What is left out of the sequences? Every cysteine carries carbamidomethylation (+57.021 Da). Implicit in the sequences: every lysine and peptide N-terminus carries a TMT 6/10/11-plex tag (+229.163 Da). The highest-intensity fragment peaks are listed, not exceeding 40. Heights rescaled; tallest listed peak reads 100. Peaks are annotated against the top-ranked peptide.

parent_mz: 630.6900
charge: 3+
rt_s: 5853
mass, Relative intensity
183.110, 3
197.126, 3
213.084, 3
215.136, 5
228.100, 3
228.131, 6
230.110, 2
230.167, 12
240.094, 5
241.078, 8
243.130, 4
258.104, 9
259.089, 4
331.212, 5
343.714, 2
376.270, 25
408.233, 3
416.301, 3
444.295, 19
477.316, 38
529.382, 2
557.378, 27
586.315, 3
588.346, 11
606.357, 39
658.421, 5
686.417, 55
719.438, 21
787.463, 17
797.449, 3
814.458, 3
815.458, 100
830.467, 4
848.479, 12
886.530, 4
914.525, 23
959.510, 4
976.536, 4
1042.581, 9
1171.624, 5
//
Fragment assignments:
| m/z | ion |
|---|---|
| 815.458 | b5+ |
| 686.417 | b4+ |
| 606.357 | y3+ |
| 477.316 | y2+ |
| 557.378 | b3+ |
| 376.270 | y1+ |
| 914.525 | b6+ |
| 719.438 | y4+ |
| 444.295 | b2+ |
| 787.463 | a5+ |
| 230.167 | whole tag |
| 848.479 | y5+ |
| 588.346 | y3-H2O+ |
| 258.104 | QE internal |
| 1042.581 | b7+ |
| 241.078 | EE-H2O internal |
| 228.131 | VQ internal |
| 240.094 | QE-H2O internal |
| 215.136 | LE-CO internal |
| 658.421 | a4+ |
| 1171.624 | b8+ |
| 331.212 | b1+ |
| 959.510 | y6-NH3+ |
| 830.467 | y5-H2O+ |
| 243.130 | LE internal |
| 259.089 | EE internal |
| 976.536 | y6+ |
| 886.530 | a6+ |
| 797.449 | b5-H2O+ |
| 416.301 | a2+ |
| 230.110 | QE-CO internal |
| 529.382 | a3+ |
Likeliest peptide: TLLEEVQELETK
Confidence: near certain, 99%
Elemental formula: C78[13C]8H146N16[15N]2O28; Mass error: -14.9 ppm; Explained intensity: 95%; Bond coverage: 11 of 11; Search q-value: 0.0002; Protein match: Phospholipid-transporting ATPase IB (Atp8a2, P98200); Location: 1059-1070; Species: Mus musculus; Observed mass: 1889.048 Da; Residues the ladder does not order: none

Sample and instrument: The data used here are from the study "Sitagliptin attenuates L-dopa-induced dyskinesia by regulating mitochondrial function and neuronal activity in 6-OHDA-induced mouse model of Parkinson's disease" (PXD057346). Organism: Mus musculus. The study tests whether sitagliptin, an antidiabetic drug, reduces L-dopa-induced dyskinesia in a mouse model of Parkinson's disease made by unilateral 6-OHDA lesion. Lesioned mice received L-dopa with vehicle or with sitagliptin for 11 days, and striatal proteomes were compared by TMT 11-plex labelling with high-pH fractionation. Digestion protease: trypsin. Acquisition details: instrument Orbitrap Exploris 240, fragmentation HCD.